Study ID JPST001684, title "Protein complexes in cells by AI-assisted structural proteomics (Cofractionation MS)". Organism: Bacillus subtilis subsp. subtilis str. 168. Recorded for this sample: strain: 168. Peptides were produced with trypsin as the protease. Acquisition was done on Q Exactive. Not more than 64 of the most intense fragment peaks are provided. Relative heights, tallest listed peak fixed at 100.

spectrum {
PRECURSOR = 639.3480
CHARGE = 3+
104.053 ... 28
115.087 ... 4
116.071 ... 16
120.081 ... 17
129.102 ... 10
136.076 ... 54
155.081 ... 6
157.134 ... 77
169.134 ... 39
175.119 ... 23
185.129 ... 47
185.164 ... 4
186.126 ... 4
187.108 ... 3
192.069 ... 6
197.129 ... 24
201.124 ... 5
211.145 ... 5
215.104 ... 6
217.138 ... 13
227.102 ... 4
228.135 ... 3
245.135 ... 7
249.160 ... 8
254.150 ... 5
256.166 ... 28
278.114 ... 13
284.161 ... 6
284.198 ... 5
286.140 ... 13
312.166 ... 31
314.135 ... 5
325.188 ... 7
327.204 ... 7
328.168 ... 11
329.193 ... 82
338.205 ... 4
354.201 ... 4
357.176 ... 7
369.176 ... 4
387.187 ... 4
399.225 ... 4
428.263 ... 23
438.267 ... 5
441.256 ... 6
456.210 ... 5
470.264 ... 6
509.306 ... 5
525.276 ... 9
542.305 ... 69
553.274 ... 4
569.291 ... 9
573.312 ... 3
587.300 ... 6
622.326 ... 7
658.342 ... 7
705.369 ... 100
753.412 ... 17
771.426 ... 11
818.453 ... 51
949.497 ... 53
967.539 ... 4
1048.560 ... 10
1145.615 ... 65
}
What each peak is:
| m/z | ion |
|---|---|
| 175.12 | y1 |
| 329.19 | y3 |
| 428.26 | y4 |
| 542.31 | y5 |
| 705.37 | y6 |
| 818.45 | y7 |
| 949.50 | y8 |
| 1048.56 | y9 |
| 1145.62 | y10 |
| 573.31 | y10++ |
| 185.13 | b2 |
| 256.17 | b3 |
| 327.20 | b4 |
| 470.26 | b5 |
| 658.34 | b7 |
| 771.43 | b8 |
| 967.54 | b10 |
| 312.17 | y3-NH3 |
| 525.28 | y5-NH3 |
| 753.41 | b8-H2O |
| 157.13 | a2 |
| 155.08 | internal-PG |
| 169.13 | internal-PV-CO |
| 187.11 | internal-AE[+14.0157]-CO |
| 197.13 | internal-PV |
| 201.12 | internal-SL |
| 211.15 | internal-LP |
| 215.10 | internal-AE[+14.0157] |
| 217.14 | internal-ML-CO |
| 245.14 | internal-ML |
| 254.15 | internal-VPG |
| 278.11 | internal-YN |
| 286.14 | internal-AAE[+14.0157] |
| 328.17 | internal-PVM |
| 387.19 | internal-AAE[+14.0157]T |
| 399.23 | internal-IAAE[+14.0157] |
| 441.26 | internal-LPVM |
| 104.05 | immonium M |
| 136.08 | immonium Y |
Match: AIAAE[+14.0157]TSLPVMLYNVPGR, high, 90%
Precursor error: -0.8 ppm
Matched intensity: 86%
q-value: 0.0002
Species: Bacillus subtilis
Observed mass: 1915.022 Da
Residues whose order the peaks leave open: A1-I2, T6-S7, P16-G17